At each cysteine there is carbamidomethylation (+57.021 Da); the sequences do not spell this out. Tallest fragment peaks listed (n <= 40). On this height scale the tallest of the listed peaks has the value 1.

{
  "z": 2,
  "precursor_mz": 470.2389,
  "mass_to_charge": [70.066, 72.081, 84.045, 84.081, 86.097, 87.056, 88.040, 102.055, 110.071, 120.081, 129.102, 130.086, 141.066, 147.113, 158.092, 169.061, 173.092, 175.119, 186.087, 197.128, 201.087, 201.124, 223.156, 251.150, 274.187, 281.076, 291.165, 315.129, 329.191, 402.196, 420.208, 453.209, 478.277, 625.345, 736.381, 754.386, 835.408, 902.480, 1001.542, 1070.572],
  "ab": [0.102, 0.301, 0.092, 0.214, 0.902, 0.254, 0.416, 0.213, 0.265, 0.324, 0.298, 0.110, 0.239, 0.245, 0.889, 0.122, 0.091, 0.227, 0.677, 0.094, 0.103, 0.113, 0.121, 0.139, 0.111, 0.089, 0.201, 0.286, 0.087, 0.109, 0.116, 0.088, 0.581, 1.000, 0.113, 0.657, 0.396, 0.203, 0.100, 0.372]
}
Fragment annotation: 175.12 is y1, 274.19 is y2, 478.28 is y4, 625.35 is y5, 754.39 is y6, 186.09 is b2, 315.13 is b3, 736.38 is y6-H2O, 169.06 is b2-NH3, 87.06 is a1, 158.09 is a2, 173.09 is internal AE-CO, 201.09 is internal AE, 72.08 is imm V, 84.05 is imm E-H2O, 102.06 is imm E, 120.08 is imm F
Best hit: NAEFGFVR (confidence 99%)
PTMs: none | Molecular formula: C43H62N12O12 | Calculated mass: 938.4610 Da | Order not shown by the fragments: N1-A2, G5-F6

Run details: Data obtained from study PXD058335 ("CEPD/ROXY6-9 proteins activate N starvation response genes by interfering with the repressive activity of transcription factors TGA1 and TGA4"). The biological source of the sample is Arabidopsis thaliana. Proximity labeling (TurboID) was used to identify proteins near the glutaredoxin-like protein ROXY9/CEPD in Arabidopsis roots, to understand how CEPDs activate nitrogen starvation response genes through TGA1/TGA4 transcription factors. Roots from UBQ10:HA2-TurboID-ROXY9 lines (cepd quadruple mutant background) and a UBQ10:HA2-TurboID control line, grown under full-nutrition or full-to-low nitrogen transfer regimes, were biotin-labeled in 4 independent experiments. Experimental condition: strain: Col-0; material: root; treatment: biotin 150 µM, 1 h; extract: streptavidin pull-down of biotinylated proteins. Digestion was done with trypsin. Which instrument? Q Exactive HF. Processing: isotope clusters collapsed and converted to charge 1; other peaks left as measured.